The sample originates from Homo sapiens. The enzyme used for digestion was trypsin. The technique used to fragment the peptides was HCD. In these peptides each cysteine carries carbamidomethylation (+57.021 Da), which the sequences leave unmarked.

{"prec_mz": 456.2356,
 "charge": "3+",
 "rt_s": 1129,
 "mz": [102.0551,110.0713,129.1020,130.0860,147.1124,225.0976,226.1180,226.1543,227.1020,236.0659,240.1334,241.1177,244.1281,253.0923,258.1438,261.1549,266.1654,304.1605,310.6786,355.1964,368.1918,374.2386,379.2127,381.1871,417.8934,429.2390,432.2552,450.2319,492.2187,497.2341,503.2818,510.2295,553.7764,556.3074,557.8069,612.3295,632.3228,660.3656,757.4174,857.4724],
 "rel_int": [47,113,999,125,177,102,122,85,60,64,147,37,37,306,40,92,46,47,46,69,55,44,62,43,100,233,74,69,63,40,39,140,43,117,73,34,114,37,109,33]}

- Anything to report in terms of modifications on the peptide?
  None.

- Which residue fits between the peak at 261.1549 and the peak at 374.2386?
  Between the peaks lies a gap of 113.0837, matching leucine or isoleucine (L/I), for which the residue mass is 113.0841.

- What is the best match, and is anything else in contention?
  DHKEPKEEINK (99%)

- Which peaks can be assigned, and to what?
  y1-H2O (129.10), b2 (253.09), y7++ (429.24), y1 (147.11), internal KE-H2O (240.13), b4 (510.23), y1-NH3 (130.09), y5 (632.32), H immonium (110.07), a2 (225.10), y10+++ (417.89), y2 (261.15), internal PK (226.15), y9++ (557.81), p-H2O+++ (450.23), internal KEP (355.20), b4-H2O (492.22), internal EP (227.10), b6++ (368.19), E immonium (102.06), y3 (374.24), b3 (381.19), b9++ (553.78), internal KE (258.14), b8++ (497.23), y4 (503.28), y2-NH3 (244.13), y7 (857.47)